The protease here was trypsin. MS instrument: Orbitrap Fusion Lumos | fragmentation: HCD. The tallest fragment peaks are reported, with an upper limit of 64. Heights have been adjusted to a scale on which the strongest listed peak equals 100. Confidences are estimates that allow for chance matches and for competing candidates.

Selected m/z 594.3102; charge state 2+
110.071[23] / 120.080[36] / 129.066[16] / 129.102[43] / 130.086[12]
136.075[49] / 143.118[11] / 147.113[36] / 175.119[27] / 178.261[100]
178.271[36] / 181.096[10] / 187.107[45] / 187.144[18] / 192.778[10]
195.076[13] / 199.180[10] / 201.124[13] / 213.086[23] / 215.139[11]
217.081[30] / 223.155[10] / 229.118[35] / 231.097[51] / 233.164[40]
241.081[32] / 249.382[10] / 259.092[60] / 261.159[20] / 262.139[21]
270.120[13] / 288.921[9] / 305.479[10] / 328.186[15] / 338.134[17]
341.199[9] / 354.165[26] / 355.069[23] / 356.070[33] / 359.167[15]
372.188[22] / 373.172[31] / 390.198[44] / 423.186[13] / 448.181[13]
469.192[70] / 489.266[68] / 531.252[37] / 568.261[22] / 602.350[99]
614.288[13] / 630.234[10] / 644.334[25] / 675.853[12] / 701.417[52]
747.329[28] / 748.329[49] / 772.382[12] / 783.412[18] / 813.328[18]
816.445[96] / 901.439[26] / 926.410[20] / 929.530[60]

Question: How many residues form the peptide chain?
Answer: 10 residues.

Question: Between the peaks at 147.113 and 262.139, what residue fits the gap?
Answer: The spacing comes out at 115.026. That corresponds to aspartate (D), residue mass 115.027.

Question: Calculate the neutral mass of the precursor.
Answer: Computed: 1186.606 Da. Method: (m/z − 1.00728) × 2.

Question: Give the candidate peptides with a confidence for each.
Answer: EELDVLVQDK, almost certain, 99%

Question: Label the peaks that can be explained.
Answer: 147.113 = y1; 262.139 = y2; 390.198 = y3; 489.266 = y4; 602.350 = y5; 701.417 = y6; 816.445 = y7; 929.530 = y8; 259.092 = b2; 129.102 = y1-H2O; 130.086 = y1-NH3; 372.188 = y3-H2O; 373.172 = y3-NH3; 241.081 = b2-H2O; 354.165 = b3-H2O; 469.192 = b4-H2O; 568.261 = b5-H2O; 231.097 = a2; 201.124 = internal LD-CO; 229.118 = internal LD; 328.186 = internal LDV

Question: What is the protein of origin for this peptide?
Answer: Dihydropyrimidinase-related protein 1 (CRMP1, A0A2I3MUP5, Papio anubis), residues 264 to 273.

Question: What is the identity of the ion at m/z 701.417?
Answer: The ion y6 gives the peak at m/z 701.417; it corresponds to the last 6 residues (VLVQDK), charge 1+.

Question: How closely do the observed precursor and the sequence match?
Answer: Error in ppm: -1.9 (calculated m/z 594.3113).